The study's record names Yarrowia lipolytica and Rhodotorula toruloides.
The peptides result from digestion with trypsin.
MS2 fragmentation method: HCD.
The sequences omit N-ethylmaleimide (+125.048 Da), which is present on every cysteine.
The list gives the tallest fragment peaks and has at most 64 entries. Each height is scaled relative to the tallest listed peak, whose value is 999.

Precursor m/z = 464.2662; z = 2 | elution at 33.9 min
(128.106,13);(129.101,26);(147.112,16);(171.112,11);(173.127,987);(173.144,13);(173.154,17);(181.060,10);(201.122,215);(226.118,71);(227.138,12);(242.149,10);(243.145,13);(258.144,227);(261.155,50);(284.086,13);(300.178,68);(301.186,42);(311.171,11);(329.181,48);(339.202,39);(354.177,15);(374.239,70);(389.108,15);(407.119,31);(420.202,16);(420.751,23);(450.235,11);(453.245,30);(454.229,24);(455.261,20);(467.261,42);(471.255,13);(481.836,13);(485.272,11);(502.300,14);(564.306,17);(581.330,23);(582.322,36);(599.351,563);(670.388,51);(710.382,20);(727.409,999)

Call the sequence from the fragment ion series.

The neutral mass is 926.518 Da for the 2+ precursor at m/z 464.2662.

Reading the y ions from the C-terminus, with water plus a proton (19.018) as the start:
y1 147.112: +128.094 = K
y2 261.155: +114.043 = N
y3 374.239: +113.084 = L/I
y4 502.300: +128.061 = Q
y5 599.351: +97.051 = P
y6 670.388: +71.037 = A
y7 727.409: +57.021 = G
MH+ minus the last y ion: 200.12 = a mass that would fit L/I + S, or T + V

We read the b series from the N-terminus, starting from a proton (1.007):
b2 201.122: +200.115 = a mass that would fit L/I + S, or T + V
b3 258.144: +57.022 = G
b4 329.181: +71.037 = A

So far the sequence reads [gap 200.115]GAPQLNK, with masses in place of the unread parts. Any L could be I.

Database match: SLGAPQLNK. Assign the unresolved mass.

200.115 Da is SL, whose residues add up to 200.116.
The whole peptide comes to 926.519 Da, against 926.518 measured.

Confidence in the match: 0.99
Peak labels:
727.409 → y7
173.127 → a2
599.351 → y5
258.144 → b3
201.122 → b2
226.118 → PQ internal
374.239 → y3
300.178 → y5²⁺
670.388 → y6
261.155 → y2
329.181 → b4
301.186 → a4
339.202 → PQL internal
582.322 → y5-NH3
453.245 → PQLN internal
129.101 → y1-H2O
420.751 → y8²⁺
455.261 → prec-H2O²⁺
710.382 → y7-NH3
147.112 → y1
354.177 → GAPQ internal
502.300 → y4
243.145 → y2-H2O
171.112 → LG internal
311.171 → b4-H2O
485.272 → y4-NH3
242.149 → QL internal